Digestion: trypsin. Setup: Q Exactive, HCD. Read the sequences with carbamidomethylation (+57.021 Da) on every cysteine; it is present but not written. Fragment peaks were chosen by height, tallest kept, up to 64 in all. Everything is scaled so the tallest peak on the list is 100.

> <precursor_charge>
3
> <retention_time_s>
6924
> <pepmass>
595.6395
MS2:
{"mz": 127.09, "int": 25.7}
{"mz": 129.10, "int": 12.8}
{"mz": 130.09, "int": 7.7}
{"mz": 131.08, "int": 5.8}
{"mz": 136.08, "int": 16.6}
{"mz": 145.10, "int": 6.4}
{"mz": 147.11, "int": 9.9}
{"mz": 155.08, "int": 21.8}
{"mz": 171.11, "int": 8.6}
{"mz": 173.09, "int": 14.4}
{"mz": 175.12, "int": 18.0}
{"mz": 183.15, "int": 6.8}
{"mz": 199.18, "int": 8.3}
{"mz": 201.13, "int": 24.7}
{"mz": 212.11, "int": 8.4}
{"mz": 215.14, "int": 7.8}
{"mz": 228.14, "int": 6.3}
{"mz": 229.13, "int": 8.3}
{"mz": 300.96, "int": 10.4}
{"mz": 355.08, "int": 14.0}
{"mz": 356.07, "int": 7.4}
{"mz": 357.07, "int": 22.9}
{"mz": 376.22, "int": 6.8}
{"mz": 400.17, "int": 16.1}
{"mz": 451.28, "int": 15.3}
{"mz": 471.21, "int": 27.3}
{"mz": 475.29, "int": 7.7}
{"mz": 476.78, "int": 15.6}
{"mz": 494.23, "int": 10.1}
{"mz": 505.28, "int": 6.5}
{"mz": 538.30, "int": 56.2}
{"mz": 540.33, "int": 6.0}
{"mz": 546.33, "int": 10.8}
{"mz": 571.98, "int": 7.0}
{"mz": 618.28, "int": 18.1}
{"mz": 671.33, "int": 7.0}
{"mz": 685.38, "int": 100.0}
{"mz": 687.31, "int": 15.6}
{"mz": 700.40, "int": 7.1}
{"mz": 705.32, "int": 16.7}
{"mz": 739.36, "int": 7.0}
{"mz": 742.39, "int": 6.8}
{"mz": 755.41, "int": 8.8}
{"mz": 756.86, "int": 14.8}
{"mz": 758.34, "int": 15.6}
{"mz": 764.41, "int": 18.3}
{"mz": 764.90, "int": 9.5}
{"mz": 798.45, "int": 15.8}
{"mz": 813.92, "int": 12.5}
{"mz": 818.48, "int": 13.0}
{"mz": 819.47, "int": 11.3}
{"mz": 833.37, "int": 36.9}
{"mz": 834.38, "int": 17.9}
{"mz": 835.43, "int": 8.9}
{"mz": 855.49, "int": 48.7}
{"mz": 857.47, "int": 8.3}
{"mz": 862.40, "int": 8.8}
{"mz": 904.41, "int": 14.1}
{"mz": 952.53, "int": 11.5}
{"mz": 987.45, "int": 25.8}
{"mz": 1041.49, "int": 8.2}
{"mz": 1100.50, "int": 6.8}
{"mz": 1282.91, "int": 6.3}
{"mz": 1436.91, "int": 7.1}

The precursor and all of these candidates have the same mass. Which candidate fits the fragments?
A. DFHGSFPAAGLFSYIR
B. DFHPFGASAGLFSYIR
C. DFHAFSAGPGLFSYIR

Best fit: C

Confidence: very high
Fragment matches: internal-GP-CO (127.09) | immonium Y (136.08) | internal-GP (155.08) | internal-GL (171.11) | y1 (175.12) | internal-GPG (212.11) | b3 (400.17) | y3 (451.28) | b4 (471.21) | y8²⁺ (476.78) | b10²⁺ (494.23) | y9²⁺ (505.28) | y4 (538.30) | b5 (618.28) | y5 (685.38) | b6 (705.32) | b7-H2O (758.34) | y6 (798.45) | b8 (833.37) | y15²⁺ (835.43) | y7 (855.49) | y8 (952.53) | b10 (987.45) | b11 (1100.50)